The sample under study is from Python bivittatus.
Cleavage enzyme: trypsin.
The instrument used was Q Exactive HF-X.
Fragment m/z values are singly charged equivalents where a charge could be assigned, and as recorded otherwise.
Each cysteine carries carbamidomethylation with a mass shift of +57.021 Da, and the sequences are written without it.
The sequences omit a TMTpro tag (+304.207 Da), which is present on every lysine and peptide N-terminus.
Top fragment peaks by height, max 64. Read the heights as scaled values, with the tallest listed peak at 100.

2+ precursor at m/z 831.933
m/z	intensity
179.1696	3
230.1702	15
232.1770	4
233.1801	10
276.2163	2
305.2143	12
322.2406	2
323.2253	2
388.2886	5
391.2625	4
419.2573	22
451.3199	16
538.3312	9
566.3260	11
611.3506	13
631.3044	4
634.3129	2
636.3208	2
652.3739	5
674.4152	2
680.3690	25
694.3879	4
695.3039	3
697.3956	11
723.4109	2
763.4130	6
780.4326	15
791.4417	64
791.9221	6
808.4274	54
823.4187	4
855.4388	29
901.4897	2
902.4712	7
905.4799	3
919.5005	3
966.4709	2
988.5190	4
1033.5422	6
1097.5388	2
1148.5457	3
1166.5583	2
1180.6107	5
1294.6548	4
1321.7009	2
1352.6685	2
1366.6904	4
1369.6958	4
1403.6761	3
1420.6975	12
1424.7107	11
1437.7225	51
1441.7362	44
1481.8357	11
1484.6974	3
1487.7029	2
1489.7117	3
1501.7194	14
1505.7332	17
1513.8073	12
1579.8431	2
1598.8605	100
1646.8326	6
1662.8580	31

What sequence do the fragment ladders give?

Precursor: m/z 831.933; charge: 2+; neutral mass: 1661.851 Da.

In the y series, reading runs from the C-terminus and begins at water plus a proton (19.018):
y1 451.3199: +432.3021 = K(+304.21)
y2 611.3506: +160.0307 = C(+57.02)
y4 855.4388: +244.0882 = tentatively D + E, or M(+15.99) + P, order unknown
y6 1097.5388: +242.1000 = tentatively N + Q, order unknown
Interval from the last y ion to the full peptide (MH+): 565.32 = tentatively F + N, after taking off the terminal +304.21, order unknown

b-ion ladder, read starting at the N-terminus, from a single proton (1.007):
b1 419.2573: +418.2500 = N with the terminal +304.21
b2 566.3260: +147.0687 = F
b3 680.3690: +114.0430 = N
b4 808.4274: +128.0584 = Q
b5 905.4799: +97.0525 = P
Last b ion to whole peptide (MH+, less water): 739.37 = residues left unassigned

The complement of y 611.3506 lies 147.04 from b 905.4799: M(+15.99)

The sequence assigned to this spectrum is NFNQPM(ox)CK, and its computed mass is 1661.851 Da.

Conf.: confident
Labelled peaks: 451.3199 -> y1, 611.3506 -> y2, 855.4388 -> y4, 1097.5388 -> y6, 419.2573 -> b1, 566.3260 -> b2, 680.3690 -> b3, 808.4274 -> b4, 905.4799 -> b5, 694.3879 -> y3-64, 791.4417 -> y4-64, 919.5005 -> y5-64, 966.4709 -> y5-17, 1033.5422 -> y6-64, 1180.6107 -> y7-64, 988.5190 -> b6-64, 1148.5457 -> b7-64, 391.2625 -> a1, 538.3312 -> a2, 652.3739 -> a3, 780.4326 -> a4, 823.4187 -> p-17^2, 1662.8580 -> p, 305.2143 -> cleaved tag